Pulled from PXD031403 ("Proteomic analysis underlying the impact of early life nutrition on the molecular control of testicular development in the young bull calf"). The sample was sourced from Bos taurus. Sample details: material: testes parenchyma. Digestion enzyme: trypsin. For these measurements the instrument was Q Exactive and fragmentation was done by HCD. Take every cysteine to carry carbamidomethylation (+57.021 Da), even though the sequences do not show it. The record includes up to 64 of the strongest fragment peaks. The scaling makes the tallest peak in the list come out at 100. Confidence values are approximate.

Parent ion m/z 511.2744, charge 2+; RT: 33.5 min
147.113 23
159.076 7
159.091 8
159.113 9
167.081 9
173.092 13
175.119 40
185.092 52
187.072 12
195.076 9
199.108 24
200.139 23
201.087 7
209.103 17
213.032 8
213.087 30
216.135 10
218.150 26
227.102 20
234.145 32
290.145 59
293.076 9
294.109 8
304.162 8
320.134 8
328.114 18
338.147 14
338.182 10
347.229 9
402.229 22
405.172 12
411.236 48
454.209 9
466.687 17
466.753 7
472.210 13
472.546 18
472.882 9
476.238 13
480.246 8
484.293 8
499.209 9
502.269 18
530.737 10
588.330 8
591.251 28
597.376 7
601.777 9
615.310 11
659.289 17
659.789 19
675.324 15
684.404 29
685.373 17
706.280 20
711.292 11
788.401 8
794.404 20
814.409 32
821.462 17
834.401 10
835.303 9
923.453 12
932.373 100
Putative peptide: AEHSLHLSK
Confidence: 0.99
Other possibilities: none in contention
Elemental formula: C44H72N14O14 | Precursor error: -1.0 ppm | Backbone bonds with an ion: 7 of 8 | Protein: Peroxiredoxin-4 (PRDX4, Q9BGI2) | Species: Bos taurus | Peptide ends: one end was not made by the enzyme | Residues the ladder does not order: A1-E2
What each peak is: 147.11: y1+ | 173.09: a2+ | 201.09: b2+ | 216.14: y2-H2O+ | 234.15: y2+ | 320.13: b3-H2O+ | 338.15: b3+ | 338.18: int HSL | 347.23: y3+ | 402.23: y7-H2O++ | 411.24: y7++ | 466.75: y8-H2O++ | 484.29: y4+ | 502.27: p-H2O++ | 597.38: y5+ | 675.32: b6+ | 684.40: y6+ | 788.40: b7+ | 821.46: y7+